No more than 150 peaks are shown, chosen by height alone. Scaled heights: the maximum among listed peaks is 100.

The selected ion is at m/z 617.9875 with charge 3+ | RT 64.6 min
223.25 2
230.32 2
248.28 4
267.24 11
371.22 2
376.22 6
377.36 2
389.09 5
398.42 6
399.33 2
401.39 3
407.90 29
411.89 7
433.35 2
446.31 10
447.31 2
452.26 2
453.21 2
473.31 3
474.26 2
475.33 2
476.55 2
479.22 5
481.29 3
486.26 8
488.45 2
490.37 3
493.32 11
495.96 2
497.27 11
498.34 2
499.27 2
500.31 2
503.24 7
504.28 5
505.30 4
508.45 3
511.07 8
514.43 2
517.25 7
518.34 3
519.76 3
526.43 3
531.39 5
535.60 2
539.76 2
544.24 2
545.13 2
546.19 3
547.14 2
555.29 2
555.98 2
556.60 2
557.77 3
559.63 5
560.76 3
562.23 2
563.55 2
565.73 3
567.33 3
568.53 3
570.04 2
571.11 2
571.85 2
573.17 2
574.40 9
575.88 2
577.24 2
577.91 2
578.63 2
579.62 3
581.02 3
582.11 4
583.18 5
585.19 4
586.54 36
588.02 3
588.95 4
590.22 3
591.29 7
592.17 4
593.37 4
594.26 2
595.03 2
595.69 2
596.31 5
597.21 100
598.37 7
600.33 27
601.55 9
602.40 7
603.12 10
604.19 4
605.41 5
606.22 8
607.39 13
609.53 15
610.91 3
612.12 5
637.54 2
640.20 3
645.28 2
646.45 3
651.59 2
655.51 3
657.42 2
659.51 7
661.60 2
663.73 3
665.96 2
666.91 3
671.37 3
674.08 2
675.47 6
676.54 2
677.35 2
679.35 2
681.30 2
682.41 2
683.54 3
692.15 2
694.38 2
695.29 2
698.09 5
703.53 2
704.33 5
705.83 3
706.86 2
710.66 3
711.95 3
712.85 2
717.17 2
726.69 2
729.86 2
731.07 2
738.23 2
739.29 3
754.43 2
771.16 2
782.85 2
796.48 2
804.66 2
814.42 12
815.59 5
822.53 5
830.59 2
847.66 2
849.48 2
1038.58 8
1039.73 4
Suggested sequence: [TMT6plex]-C[Carbamidomethyl]GVEFSEPSLATK[Acetyl]R
Confidence: 90%
Formula: C77[13C]4H131N20[15N]O26S; Error: +0.4 ppm; Share of listed intensity explained: 12%
Explained peaks: 407.90 (y7(2+)), 814.42 (y7), 446.31 (y3), 603.12 (b9-H2O(2+)), 511.07 (b7-H2O(2+)), 517.25 (y4), 815.59 (y7 13C), 546.19 (b3)

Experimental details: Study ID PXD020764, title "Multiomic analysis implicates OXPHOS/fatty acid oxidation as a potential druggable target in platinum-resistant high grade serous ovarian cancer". Organism: Homo sapiens. Sample conditions: material: cells; health: high grade serous ovarian cancer; extract: acetyl-lysine peptide enrichment (acetylome); multiplexed conditions: cell line pairs (platinum-sensitive and resistant), carboplatin 8 h, 24 h or vehicle, plus bridge channel. Digested with trypsin. The spectra come from Orbitrap Fusion, and fragmentation was by CID. Low-resolution MS/MS; allow 0.5 m/z on fragment masses.